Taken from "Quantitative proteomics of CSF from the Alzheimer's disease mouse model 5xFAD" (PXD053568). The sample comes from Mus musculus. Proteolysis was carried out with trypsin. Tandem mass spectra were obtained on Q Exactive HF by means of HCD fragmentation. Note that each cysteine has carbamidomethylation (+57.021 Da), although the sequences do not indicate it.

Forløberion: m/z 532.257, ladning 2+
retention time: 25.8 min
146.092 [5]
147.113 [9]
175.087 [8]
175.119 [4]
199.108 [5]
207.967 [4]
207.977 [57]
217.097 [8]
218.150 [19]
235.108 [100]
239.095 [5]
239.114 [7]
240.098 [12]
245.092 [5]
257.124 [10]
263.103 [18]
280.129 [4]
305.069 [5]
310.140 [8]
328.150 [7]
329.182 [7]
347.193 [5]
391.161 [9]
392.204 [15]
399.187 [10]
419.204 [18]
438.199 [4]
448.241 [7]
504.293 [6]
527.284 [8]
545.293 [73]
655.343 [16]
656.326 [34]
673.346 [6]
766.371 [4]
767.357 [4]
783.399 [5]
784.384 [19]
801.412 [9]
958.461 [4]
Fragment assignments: y1 = 147.113; y2 = 218.150; y3 = 347.193; y4 = 448.241; y5 = 545.293; y6 = 673.346; y7 = 801.412; b2 = 263.103; b3 = 391.161; y3-H2O = 329.182; y5-H2O = 527.284; y6-H2O = 655.343; y6-NH3 = 656.326; y7-H2O = 783.399; y7-NH3 = 784.384; y7-H2O++ = 392.204; b2-H2O = 245.092; a2 = 235.108; internal PT = 199.108; internal QQ = 257.124; internal PTE-H2O = 310.140; internal PTE = 328.150; internal PTEA = 399.187
Suggested sequence: DFQQPTEAK
Assignment confidence: 99%
Mods: none
Molecular formula: C46H70N12O17
Calculated mass: 1062.4982 Da
Share of listed intensity explained: 72%
Protein: Serine protease inhibitor A3K (Serpina3k, P07759)
Taxon: Mus musculus
Neutral mass: 1062.499 Da
Cleavage: one end was not made by the enzyme